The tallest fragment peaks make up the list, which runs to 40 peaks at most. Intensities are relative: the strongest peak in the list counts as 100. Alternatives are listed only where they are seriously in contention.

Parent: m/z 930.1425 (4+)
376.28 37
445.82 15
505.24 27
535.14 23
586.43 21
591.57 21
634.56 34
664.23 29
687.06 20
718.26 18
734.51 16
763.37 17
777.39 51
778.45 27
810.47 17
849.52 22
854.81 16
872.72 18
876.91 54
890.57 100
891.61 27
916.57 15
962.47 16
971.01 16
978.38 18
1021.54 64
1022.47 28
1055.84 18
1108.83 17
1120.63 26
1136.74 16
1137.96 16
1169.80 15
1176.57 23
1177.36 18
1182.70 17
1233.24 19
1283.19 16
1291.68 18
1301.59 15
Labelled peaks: 376.28 [y1 +K[+229.1629]], 505.24 [y2 +E], 634.56 [y3 +E], 763.37 [y4 +E], 1176.57 [y17++], 1291.68 [y19++ +DD], 535.14 [b3 +[+229.1629]-SAF], 664.23 [b4 +E], 777.39 [b5 +L], 890.57 [b6 +L], 1021.54 [b7 +M], 1136.74 [b8 +D], 1182.70 [b19++], 876.91 [y13-H3PO4++], 778.45 [b5 iso1], 891.61 [b6 iso1], 1022.47 [b7 iso1]
Likeliest peptide: [+229.1629]-SAFELLMDDDEQDEPAAQES[+79.9663]QS[+79.9663]EEEEK[+229.1629]
Confidence: 0.90
Modifications: a TMT 6/10/11-plex tag on the N-terminus, phosphorylation on S20, phosphorylation on S22 and a TMT 6/10/11-plex tag on K27; Chemical formula: C142[13C]8H233N33[15N]2O68P2S; Precursor mass error: +4.1 ppm; Share of listed intensity explained: 59%; Measured neutral mass: 3716.541 Da; Stretches of unproven order: S1-F3, E11-E19, S20-E23

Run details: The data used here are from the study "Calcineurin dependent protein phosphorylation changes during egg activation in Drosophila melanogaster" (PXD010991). Sample species: Drosophila melanogaster. Sample details: material: mature oocytes and activated unfertilized eggs (mixed in TMT set); extract: global proteome (high-pH reversed-phase fractions combined); mixed conditions: control and calcineurin-perturbed germline, oocyte and activated egg. Protein digestion was performed with trypsin. Run on Orbitrap Fusion. Fragment masses are of low resolution, good to about 0.5 m/z.